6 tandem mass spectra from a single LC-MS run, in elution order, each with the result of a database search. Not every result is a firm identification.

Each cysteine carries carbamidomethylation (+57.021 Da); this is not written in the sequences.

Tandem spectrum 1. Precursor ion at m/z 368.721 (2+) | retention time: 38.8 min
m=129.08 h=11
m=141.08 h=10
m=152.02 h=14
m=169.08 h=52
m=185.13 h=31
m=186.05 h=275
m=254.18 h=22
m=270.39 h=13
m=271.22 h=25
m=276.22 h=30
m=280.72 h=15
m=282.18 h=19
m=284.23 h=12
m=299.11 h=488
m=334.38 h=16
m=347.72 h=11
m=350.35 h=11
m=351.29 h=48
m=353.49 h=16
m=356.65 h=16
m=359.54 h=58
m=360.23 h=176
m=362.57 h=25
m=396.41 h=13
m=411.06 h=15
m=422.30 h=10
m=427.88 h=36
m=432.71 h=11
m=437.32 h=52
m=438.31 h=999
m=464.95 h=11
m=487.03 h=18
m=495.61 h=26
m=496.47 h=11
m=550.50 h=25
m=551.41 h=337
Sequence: GQIPGVR[Label:13C(6)15N(4)], 99%
Fragment matches:
* 438.31 = y(4)
* 299.11 = b(3)
* 551.41 = y(5)
* 186.05 = b(2)
* 169.08 = b(2)-NH3
* 185.13 = y(1)
* 276.22 = y(5)^2
* 271.22 = a(3)

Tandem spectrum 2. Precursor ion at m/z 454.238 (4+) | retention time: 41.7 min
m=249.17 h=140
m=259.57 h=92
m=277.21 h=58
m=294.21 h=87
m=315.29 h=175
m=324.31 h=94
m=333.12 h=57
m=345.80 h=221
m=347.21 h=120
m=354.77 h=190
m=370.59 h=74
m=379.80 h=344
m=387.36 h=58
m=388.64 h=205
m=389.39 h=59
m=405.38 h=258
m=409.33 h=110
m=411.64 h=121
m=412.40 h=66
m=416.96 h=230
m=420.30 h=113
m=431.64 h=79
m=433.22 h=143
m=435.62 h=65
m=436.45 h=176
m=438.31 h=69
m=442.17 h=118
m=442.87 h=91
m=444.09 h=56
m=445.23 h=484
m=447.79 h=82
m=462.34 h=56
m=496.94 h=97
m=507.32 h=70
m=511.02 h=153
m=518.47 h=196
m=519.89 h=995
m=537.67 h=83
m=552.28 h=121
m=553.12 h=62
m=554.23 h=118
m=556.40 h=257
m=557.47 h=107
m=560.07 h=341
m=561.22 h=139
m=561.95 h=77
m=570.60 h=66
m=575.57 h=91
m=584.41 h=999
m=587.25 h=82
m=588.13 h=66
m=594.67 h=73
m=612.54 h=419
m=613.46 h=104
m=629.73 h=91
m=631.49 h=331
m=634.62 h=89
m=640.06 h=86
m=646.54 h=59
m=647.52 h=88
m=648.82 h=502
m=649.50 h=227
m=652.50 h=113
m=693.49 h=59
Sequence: R[Label:13C(6)15N(4)]ELFHETDEEINK[Label:13C(6)15N(2)]K[Label:13C(6)15N(2)], 99%
Fragment matches:
* 584.41 = b(9)^2
* 519.89 = b(8)^2
* 648.82 = b(10)^2
* 405.38 = y(3)
* 556.40 = b(4)
* 518.47 = y(4)
* 409.33 = b(3)
* 557.47 = b(4)+i
* 496.94 = y(8)^2
* 647.52 = y(5)
* 693.49 = b(5)
* 387.36 = y(3)-H2O
* 462.34 = b(7)^2

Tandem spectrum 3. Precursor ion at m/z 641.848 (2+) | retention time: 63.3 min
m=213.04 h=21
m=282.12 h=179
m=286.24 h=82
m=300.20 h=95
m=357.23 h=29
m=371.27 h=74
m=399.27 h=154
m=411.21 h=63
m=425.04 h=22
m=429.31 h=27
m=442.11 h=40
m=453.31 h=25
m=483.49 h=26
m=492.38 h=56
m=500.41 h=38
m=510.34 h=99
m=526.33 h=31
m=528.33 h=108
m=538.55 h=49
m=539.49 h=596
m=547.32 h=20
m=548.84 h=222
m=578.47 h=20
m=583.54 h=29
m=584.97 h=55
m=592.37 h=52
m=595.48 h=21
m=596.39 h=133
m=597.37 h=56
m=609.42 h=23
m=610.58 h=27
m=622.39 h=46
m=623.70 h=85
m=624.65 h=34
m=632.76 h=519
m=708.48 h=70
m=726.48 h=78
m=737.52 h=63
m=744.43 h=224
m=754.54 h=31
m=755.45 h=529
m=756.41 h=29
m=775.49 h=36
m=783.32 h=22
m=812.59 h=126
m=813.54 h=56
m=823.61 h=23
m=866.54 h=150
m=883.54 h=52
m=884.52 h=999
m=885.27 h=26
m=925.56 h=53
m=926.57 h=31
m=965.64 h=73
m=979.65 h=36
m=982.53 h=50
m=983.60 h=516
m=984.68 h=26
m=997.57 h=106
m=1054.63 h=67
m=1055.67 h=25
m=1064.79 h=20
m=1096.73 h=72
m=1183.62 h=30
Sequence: VSIVEDTPGVTR[Label:13C(6)15N(4)], 99%
Fragment matches:
* 884.52 = y(8)
* 539.49 = y(5)
* 755.45 = y(7)
* 632.76 = p-H2O^2
* 983.60 = y(9)
* 744.43 = b(7)
* 548.84 = y(10)^2
* 282.12 = b(3)-H2O
* 399.27 = b(4)
* 866.54 = y(8)-H2O
* 528.33 = b(5)
* 997.57 = b(10)
* 510.34 = b(5)-H2O
* 300.20 = b(3)
* 286.24 = y(2)
* 726.48 = b(7)-H2O
* 371.27 = a(4)
* 965.64 = y(9)-H2O
* 1096.73 = y(10)
* 737.52 = y(7)-H2O
* 492.38 = y(9)^2
* 592.37 = y(11)^2
* 622.39 = y(6)-H2O
* 500.41 = a(5)
* 979.65 = b(10)-H2O
* 1183.62 = y(11)
* 756.41 = y(7)+i
* 984.68 = y(9)+i
* 823.61 = b(8)-H2O

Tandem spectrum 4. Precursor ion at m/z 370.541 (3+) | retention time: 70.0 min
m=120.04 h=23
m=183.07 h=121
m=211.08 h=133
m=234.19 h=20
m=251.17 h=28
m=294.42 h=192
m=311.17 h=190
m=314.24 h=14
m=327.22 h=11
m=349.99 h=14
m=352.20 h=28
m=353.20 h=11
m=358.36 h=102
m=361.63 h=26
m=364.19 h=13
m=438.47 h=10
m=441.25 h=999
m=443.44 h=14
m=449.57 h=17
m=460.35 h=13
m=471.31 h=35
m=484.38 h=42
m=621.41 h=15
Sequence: EVFIHLTDK[Label:13C(6)15N(2)], 80%
Fragment matches:
* 441.25 = y(7)^2
* 294.42 = y(7)^3
* 311.17 = y(5)^2
* 211.08 = b(2)-H2O
* 358.36 = b(3)-H2O
* 484.38 = y(4)
* 471.31 = b(4)-H2O
* 120.04 = imm(F)

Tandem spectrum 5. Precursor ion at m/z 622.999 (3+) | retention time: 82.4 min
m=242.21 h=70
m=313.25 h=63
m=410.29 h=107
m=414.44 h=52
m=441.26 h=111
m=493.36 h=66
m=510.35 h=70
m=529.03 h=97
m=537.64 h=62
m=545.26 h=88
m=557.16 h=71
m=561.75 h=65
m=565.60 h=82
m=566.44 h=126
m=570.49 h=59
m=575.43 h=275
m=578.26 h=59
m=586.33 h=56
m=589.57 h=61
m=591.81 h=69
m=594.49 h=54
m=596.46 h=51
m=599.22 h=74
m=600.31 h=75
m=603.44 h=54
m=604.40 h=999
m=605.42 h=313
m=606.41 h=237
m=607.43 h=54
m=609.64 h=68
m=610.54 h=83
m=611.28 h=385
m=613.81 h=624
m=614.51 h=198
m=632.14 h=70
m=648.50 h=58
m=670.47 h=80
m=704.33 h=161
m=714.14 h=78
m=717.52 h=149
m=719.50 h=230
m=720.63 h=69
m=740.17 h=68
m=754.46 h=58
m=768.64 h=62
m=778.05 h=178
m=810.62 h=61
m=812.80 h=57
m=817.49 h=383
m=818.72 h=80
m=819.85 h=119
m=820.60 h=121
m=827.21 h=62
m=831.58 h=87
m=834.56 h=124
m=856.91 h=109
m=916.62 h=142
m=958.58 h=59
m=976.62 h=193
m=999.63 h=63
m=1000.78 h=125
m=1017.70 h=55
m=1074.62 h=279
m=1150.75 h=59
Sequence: K[Label:13C(6)15N(2)]INELLDSDNLYQSAK[Label:13C(6)15N(2)], 99%
Fragment matches:
* 604.40 = y(5)
* 817.49 = b(7)-NH3
* 605.42 = y(5)+i
* 719.50 = b(6)
* 778.05 = b(13)^2
* 717.52 = y(6)
* 834.56 = b(7)
* 441.26 = y(4)
* 856.91 = b(15)^2 or y(15)-H2O^2
* 831.58 = y(7)
* 714.14 = b(12)^2
* 720.63 = b(6)+i
* 493.36 = b(4)
* 313.25 = y(3)
* 1150.75 = b(10)
* 586.33 = y(5)-H2O

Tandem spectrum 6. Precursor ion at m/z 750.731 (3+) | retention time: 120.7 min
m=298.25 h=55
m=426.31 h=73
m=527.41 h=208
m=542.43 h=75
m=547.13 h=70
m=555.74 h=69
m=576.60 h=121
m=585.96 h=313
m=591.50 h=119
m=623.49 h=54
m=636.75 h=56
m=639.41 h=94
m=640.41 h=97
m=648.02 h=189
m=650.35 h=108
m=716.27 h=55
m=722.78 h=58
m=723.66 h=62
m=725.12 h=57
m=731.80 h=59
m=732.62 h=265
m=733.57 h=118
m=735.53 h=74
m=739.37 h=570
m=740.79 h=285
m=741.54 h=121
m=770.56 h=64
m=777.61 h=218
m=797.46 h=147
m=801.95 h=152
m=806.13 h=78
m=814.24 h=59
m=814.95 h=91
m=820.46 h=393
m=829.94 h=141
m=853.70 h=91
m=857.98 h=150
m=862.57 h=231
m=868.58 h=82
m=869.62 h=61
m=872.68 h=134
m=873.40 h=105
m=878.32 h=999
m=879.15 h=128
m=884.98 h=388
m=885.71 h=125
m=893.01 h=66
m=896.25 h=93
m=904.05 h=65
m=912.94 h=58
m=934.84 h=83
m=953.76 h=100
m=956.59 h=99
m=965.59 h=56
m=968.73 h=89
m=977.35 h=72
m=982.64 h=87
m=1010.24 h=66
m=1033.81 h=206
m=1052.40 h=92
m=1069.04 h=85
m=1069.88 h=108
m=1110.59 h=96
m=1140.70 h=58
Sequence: VDLNNTIGEIAQNNNLTQLR[Label:13C(6)15N(4)], 99%
Fragment matches:
* 740.79 = y(13)^2
* 862.57 = b(16)^2
* 527.41 = y(4)
* 1033.81 = b(19)^2
* 648.02 = y(11)^2
* 797.46 = y(14)^2
* 591.50 = y(10)^2
* 956.59 = b(9)
* 640.41 = y(5)
* 1110.59 = y(9)
* 853.70 = b(16)-H2O^2
* 982.64 = y(8)
* 868.58 = y(7)
* 806.13 = b(15)^2
* 426.31 = y(3)
* 904.05 = b(17)-H2O^2
* 770.56 = b(7)
* 1140.70 = b(11)
* 912.94 = b(17)^2
* 965.59 = y(8)-NH3
* 298.25 = y(2)

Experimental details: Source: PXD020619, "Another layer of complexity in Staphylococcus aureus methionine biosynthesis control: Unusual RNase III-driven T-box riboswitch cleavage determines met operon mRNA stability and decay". Sample from Staphylococcus aureus subsp. aureus str. Newman. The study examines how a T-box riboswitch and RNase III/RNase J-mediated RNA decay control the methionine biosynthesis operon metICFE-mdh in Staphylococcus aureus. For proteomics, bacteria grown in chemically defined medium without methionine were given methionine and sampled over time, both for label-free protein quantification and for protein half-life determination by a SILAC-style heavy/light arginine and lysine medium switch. Protease used: trypsin. Fragmentation technique: CID. Fragment m/z values are accurate only to about 0.5.